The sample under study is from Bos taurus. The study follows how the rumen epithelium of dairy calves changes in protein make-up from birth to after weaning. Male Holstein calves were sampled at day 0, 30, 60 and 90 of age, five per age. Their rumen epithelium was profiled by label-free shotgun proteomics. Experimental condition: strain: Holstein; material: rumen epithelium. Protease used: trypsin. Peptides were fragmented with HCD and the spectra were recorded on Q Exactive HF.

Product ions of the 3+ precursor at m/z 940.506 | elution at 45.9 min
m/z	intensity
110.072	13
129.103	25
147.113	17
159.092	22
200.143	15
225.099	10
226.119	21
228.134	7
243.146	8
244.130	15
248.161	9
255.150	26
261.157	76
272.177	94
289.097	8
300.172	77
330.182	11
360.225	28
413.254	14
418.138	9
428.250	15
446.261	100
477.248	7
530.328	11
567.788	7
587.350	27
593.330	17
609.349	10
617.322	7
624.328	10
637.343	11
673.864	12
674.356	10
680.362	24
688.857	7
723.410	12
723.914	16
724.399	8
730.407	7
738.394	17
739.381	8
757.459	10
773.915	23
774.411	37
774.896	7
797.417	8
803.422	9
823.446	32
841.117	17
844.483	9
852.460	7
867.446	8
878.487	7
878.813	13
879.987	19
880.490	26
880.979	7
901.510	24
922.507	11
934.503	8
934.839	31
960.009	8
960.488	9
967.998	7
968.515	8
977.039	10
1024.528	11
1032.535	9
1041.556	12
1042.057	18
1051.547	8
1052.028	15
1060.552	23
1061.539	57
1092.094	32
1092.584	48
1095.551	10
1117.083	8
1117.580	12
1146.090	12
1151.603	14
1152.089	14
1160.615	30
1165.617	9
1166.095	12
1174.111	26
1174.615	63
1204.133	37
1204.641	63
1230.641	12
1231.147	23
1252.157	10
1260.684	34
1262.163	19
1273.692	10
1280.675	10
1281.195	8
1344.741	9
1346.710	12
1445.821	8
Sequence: WLLSHTEQRPQVAVIC[+57.0215]GSGLGGLVNK
Confidence in the match: very high, 99%
Mods: carbamidomethylation on C16 | Cleavages seen: 22 of 25 | Neutral mass: 2818.496 Da
Peaks accounted for: 110.072 (immonium H); 129.103 (y1-H2O+); 147.113 (y1+); 159.092 (immonium W); 225.099 (int(SH)); 226.119 (int(PQ)); 228.134 (int(QV)); 243.146 (y2-H2O+); 244.130 (y2-NH3+); 261.157 (y2+); 272.177 (a2+); 300.172 (b2+); 360.225 (y3+); 413.254 (b3+); 530.328 (y5+); 567.788 (b9-NH3++); 587.350 (y6+); 609.349 (a5+); 637.343 (b5+); 688.857 (b11++); 738.394 (b6+); 757.459 (y8+); 773.915 (b13++); 774.411 (b13++ 13C); 823.446 (b14++); 844.483 (y9+); 867.446 (b7+); 879.987 (b15++); 880.490 (b15++ 13C); 901.510 (y10+); 934.503 (prec-H2O+++); 934.839 (prec-NH3+++); 960.009 (b16++); 968.515 (y19-NH3++); 977.039 (y19++); 1032.535 (y20-H2O++); 1041.556 (y20++); 1042.057 (y20++ 13C); 1051.547 (b19-H2O++); 1052.028 (b19-NH3++); 1060.552 (b19++); 1061.539 (y11+); 1092.094 (y21++); 1117.083 (b20++); 1117.580 (b20++ 13C); 1151.603 (b9+); 1152.089 (y22-NH3++); 1160.615 (y22++); 1174.111 (b22++); 1174.615 (y12+); 1204.133 (y23++); 1204.641 (y23++ 13C); 1230.641 (b23++); 1231.147 (b23++ 13C); 1252.157 (y24-NH3++); 1260.684 (y24++); 1273.692 (y13+); 1344.741 (y14+)